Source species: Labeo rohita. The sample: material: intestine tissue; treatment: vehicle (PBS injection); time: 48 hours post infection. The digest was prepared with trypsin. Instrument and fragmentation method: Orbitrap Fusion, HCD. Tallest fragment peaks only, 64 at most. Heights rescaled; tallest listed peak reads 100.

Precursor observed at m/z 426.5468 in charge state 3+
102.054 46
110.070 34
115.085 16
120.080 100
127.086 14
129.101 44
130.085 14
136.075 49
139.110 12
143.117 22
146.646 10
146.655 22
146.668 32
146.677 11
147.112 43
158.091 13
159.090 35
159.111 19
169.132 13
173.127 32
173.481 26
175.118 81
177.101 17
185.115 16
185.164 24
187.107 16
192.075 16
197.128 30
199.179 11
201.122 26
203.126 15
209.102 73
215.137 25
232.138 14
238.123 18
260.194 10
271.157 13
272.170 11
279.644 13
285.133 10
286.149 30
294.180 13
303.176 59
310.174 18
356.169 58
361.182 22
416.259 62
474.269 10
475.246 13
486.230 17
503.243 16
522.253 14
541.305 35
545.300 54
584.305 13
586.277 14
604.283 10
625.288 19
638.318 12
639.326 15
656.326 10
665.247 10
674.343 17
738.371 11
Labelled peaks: 175.118 = y1 +R, 303.176 = y2 +Q, 416.259 = y3 +I, 545.300 = y4 +E, 674.343 = y5 +E, 209.102 = b2 +AH, 356.169 = b3 +F, 604.283 = b5 +FT, 158.091 = y1-NH3, 286.149 = y2-NH3, 656.326 = y5-H2O, 586.277 = b5-H2O, 102.054 = Imm-E, 110.070 = Imm-H, 120.080 = Imm-F
Potential peptides:
1. AHFFTEEIQR (99%)
Mods: none; Share of listed intensity explained: 41%; Cleavages seen: 7 of 9; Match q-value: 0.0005; Order taken from the database: A1-H2, F4-T5